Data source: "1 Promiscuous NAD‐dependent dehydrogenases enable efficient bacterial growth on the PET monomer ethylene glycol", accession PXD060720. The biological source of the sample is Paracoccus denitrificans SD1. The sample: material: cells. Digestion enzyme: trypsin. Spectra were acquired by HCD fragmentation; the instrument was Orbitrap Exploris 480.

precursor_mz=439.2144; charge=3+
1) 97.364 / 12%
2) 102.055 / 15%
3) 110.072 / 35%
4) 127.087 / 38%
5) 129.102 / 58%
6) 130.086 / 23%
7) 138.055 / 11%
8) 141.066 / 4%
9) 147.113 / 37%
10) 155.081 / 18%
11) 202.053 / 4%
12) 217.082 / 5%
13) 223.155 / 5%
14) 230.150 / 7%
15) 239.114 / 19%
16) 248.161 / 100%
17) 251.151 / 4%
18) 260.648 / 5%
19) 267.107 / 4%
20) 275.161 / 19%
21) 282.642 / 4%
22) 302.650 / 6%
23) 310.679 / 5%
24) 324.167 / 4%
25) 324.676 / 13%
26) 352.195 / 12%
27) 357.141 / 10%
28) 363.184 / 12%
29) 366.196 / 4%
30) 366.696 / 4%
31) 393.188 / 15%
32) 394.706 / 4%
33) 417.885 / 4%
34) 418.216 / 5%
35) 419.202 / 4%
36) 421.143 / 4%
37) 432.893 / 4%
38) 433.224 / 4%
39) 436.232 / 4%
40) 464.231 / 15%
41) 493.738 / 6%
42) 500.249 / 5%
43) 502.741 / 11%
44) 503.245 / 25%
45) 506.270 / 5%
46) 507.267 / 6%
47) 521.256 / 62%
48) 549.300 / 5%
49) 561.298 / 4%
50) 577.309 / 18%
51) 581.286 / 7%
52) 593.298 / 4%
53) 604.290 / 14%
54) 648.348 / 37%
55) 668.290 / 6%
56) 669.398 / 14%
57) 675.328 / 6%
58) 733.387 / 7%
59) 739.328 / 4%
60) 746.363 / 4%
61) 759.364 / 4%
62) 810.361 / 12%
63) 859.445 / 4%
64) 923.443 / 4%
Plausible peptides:
1. GPTHIAAM(ox)GTDTK - secure, 99%
PTMs: oxidation on M8; Monoisotopic mass: 1314.6238 Da; Mass error: -1.8 ppm; Bonds covered: 10 of 12; Source protein: Iminosuccinate reductase (bhcD, A1B8Z0); Position in protein: 212-224; Measured neutral mass: 1314.621 Da
Fragment annotation:
1) 97.364 / 12% <n/a>
2) 102.055 / 15% <n/a>
3) 110.072 / 35% <imm. H>
4) 127.087 / 38% <a2>
5) 129.102 / 58% <y1-H2O>
6) 130.086 / 23% <y1-NH3>
7) 138.055 / 11% <n/a>
8) 141.066 / 4% <n/a>
9) 147.113 / 37% <y1>
10) 155.081 / 18% <b2>
11) 202.053 / 4% <n/a>
12) 217.082 / 5% <internal TD>
13) 223.155 / 5% <internal HI-CO>
14) 230.150 / 7% <y2-H2O>
15) 239.114 / 19% <internal TH>
16) 248.161 / 100% <y2>
17) 251.151 / 4% <internal HI>
18) 260.648 / 5% <n/a>
19) 267.107 / 4% <n/a>
20) 275.161 / 19% <n/a>
21) 282.642 / 4% <n/a>
22) 302.650 / 6% <n/a>
23) 310.679 / 5% <n/a>
24) 324.167 / 4% <n/a>
25) 324.676 / 13% <b7++>
26) 352.195 / 12% <internal THI>
27) 357.141 / 10% <n/a>
28) 363.184 / 12% <y3>
29) 366.196 / 4% <n/a>
30) 366.696 / 4% <n/a>
31) 393.188 / 15% <b4>
32) 394.706 / 4% <n/a>
33) 417.885 / 4% <prec-CH4SO+++>
34) 418.216 / 5% <prec-CH4SO+++ isotope>
35) 419.202 / 4% <n/a>
36) 421.143 / 4% <n/a>
37) 432.893 / 4% <n/a>
38) 433.224 / 4% <n/a>
39) 436.232 / 4% <n/a>
40) 464.231 / 15% <y4>
41) 493.738 / 6% <n/a>
42) 500.249 / 5% <n/a>
43) 502.741 / 11% <n/a>
44) 503.245 / 25% <y5-H2O>
45) 506.270 / 5% <b5>
46) 507.267 / 6% <n/a>
47) 521.256 / 62% <y5>
48) 549.300 / 5% <n/a>
49) 561.298 / 4% <n/a>
50) 577.309 / 18% <b6>
51) 581.286 / 7% <y11++>
52) 593.298 / 4% <n/a>
53) 604.290 / 14% <y6-CH4SO>
54) 648.348 / 37% <b7>
55) 668.290 / 6% <y6>
56) 669.398 / 14% <n/a>
57) 675.328 / 6% <y7-CH4SO>
58) 733.387 / 7% <n/a>
59) 739.328 / 4% <y7>
60) 746.363 / 4% <y8-CH4SO>
61) 759.364 / 4% <n/a>
62) 810.361 / 12% <y8>
63) 859.445 / 4% <y9-CH4SO>
64) 923.443 / 4% <y9>